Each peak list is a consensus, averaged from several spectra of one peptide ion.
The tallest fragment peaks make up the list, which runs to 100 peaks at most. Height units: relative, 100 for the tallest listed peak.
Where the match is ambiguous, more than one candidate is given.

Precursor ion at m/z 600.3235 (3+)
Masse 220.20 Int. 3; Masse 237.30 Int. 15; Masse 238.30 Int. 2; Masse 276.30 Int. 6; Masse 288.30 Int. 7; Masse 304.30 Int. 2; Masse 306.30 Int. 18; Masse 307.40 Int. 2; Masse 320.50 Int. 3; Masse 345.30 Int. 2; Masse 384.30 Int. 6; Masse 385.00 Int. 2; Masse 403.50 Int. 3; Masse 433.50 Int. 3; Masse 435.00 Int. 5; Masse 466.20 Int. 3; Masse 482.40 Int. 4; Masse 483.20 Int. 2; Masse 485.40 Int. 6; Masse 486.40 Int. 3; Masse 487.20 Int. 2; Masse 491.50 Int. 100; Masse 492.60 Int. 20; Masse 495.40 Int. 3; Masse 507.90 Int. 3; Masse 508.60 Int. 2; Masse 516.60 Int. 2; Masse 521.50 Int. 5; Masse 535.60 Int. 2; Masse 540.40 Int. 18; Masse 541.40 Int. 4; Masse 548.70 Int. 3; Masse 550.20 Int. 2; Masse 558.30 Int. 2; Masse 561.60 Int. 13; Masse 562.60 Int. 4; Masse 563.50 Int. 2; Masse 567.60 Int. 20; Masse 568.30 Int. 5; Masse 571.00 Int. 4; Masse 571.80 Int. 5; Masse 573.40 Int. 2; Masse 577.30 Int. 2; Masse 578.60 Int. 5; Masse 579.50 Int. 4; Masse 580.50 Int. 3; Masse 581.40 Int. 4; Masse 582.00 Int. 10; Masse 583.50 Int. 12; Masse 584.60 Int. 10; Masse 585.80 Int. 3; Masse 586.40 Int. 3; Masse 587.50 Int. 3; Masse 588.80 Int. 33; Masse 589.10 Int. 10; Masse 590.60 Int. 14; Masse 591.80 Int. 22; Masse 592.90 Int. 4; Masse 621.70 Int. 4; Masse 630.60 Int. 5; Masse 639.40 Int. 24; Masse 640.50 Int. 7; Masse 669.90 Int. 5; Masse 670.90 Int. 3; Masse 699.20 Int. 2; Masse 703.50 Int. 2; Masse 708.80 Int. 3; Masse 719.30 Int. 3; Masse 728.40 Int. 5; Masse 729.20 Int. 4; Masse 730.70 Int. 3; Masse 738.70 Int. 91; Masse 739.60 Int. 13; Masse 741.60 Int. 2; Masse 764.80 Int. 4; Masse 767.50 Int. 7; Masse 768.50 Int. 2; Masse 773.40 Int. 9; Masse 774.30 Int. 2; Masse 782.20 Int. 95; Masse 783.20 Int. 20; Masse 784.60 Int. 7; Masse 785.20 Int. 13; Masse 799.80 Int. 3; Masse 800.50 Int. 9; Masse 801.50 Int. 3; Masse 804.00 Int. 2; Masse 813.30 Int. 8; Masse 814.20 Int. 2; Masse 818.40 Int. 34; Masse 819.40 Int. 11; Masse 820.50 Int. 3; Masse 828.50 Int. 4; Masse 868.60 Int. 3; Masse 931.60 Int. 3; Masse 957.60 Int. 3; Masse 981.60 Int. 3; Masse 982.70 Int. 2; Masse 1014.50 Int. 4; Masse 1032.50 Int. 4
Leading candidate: VHSHEIDLTKVHVER, high, 99%
PTMs: none
Formula: C78H127N25O24
Intensity explained: 55%
Order not fixed by the main ion series: H4-E5, H12-V13
Ions assigned:
y2+ 304.30
y4+ 540.40
y5+ 639.40
y6+ 767.50
y7+ 868.60
y8+ 981.60
y8++ 491.50
y12++ 738.70
y13++ 782.20
y14+++ 567.60
b2+ 237.30
b5+ 590.60
b6+ 703.50
b7+ 818.40
b8+ 931.60
b14++ 813.30
b3-H2O+ 306.30
b7-H2O+ 800.50
y4+ 13C 541.40
y5+ 13C 640.50
y6+ 13C 768.50
b7-H2O+ 13C 801.50
b7+ 13C 819.40
y8+ 13C 982.70

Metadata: The biological material was derived from Rattus norvegicus. Dissociation method: CID. Fragment m/z values are accurate only to about 0.5.